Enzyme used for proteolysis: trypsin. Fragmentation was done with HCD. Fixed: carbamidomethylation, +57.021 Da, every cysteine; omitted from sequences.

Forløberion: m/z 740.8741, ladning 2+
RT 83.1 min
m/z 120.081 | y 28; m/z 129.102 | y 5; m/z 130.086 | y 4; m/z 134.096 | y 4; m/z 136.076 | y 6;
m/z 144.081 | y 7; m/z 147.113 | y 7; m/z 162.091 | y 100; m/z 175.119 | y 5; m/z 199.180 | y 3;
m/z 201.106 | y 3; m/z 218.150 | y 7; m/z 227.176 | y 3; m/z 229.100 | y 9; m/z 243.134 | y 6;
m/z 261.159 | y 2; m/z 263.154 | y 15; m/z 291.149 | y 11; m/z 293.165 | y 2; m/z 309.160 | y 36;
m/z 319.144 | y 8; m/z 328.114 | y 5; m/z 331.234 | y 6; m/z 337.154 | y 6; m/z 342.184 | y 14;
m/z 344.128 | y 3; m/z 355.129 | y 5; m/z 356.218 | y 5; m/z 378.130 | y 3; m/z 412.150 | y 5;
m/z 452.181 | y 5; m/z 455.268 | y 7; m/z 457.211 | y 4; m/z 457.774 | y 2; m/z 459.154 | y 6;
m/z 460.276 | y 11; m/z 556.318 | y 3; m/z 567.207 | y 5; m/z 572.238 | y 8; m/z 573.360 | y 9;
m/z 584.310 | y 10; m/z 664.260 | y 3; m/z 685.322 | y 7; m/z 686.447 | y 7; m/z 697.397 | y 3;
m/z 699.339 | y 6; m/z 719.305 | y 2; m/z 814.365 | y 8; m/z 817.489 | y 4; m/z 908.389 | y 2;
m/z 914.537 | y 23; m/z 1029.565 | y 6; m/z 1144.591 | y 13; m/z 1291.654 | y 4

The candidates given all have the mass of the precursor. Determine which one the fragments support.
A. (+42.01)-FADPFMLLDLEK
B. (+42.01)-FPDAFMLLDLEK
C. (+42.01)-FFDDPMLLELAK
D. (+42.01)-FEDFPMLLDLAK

Pick C, (+42.01)-FFDDPMLLELAK. Matched b and y ion counts: 2 for A, 2 for B, 17 for C and 4 for D.

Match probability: 99%
Labelled peaks: a(1) at 162.091; a(2) at 309.160; imm F at 120.081; y(8) at 914.537; int. PML at 342.184; y(10) at 1144.591; y(4) at 460.276; int. PMLLE at 584.310; y(5) at 573.360; int. PM at 229.100; b(2)-H2O at 319.144; y(2) at 218.150; y(1) at 147.113; y(6) at 686.447; int. PMLL at 455.268; int. DDPM at 459.154; y(9) at 1029.565; y(3) at 331.234; b(2) at 337.154; int. LE at 243.134; b(3) at 452.181; b(4) at 567.207; y(1)-H2O at 129.102; int. DDP at 328.114; int. LLE at 356.218; int. DPML at 457.211; y(7) at 817.489; y(11) at 1291.654; y(1)-NH3 at 130.086; int. FDD at 378.130; int. LL at 227.176; int. DPM at 344.128; int. LL-CO at 199.180; b(5) at 664.260; int. PMLLEL at 697.397; int. PM-CO at 201.106; y(8)^2 at 457.774; b(7) at 908.389